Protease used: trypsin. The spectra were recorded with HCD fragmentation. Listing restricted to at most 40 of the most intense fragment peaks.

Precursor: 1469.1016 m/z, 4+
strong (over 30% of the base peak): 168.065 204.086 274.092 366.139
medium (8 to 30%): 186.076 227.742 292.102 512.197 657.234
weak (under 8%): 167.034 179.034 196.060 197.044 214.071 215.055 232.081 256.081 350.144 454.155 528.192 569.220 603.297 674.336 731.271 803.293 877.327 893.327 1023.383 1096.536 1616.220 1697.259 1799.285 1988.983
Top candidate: no confident match